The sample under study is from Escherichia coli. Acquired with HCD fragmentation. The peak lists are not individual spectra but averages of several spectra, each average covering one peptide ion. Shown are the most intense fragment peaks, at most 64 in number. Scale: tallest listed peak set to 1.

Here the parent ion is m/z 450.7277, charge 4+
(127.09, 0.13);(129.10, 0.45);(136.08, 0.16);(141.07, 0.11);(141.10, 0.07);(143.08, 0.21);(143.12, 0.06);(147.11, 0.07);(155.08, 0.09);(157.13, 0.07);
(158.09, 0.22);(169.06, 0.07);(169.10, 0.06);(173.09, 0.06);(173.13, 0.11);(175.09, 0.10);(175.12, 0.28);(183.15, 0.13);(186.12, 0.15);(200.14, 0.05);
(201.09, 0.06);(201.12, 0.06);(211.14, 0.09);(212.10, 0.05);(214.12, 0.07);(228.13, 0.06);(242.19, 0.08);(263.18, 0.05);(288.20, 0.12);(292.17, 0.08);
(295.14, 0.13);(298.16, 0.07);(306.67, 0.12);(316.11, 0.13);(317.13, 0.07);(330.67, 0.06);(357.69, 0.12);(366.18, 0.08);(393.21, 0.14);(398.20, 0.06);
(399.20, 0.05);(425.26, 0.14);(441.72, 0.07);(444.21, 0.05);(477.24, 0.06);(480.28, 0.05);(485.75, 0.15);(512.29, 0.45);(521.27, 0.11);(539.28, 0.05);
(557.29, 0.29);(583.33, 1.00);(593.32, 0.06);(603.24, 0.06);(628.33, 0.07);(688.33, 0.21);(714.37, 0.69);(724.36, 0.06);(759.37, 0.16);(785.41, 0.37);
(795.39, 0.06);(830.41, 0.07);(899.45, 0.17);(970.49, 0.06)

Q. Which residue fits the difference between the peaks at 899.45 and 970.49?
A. The difference is 71.04, which corresponds to alanine (A), residue mass 71.04.

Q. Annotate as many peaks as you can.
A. int(AA) at 143.08, y1-NH3 at 158.09, int(AE-CO) at 173.09, y1 at 175.12, int(KA) at 200.14, int(AE) at 201.09, int(AAA) at 214.12, b2 at 242.19, y2 at 288.20, y5++ at 292.17, int(AED) at 316.11, int(NAM) at 317.13, y6++ at 357.69, y7++ at 393.21, y3 at 425.26, y8-NH3++ at 441.72, int(KAED) at 444.21, y9-NH3++ at 477.24, y9++ at 485.75, y4 at 512.29, y10++ at 521.27, b5-H2O at 539.28, b5 at 557.29, y5 at 583.33, b6 at 688.33, y6 at 714.37, b7 at 759.37, y7 at 785.41, b8 at 830.41, y8 at 899.45, y9 at 970.49

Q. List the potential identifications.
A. LKAEDMAAANAMASHLR, 99%

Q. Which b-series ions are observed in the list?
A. b2, b5, b6, b7 and b8.